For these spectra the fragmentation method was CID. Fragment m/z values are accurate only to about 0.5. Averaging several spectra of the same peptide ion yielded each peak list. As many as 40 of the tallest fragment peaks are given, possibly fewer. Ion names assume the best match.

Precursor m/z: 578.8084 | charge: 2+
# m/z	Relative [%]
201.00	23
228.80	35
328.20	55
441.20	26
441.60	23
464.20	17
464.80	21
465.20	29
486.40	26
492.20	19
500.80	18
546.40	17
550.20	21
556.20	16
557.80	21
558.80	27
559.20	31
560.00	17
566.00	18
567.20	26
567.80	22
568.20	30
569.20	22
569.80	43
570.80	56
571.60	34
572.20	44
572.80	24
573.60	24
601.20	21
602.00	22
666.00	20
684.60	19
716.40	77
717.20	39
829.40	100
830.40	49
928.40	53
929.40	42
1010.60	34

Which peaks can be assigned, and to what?
y4 = 486.40, y5 = 601.20, y6 = 716.40, y7 = 829.40, y8 = 928.40, y8++ = 464.80, b3 = 328.20, b4 = 441.20, b5 = 556.20, b9 = 1010.60, a2 = 201.00, prec-H2O++ = 569.80, y7 M+1 = 830.40

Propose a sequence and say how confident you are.
DIVLDDPEIK
P(correct): 0.99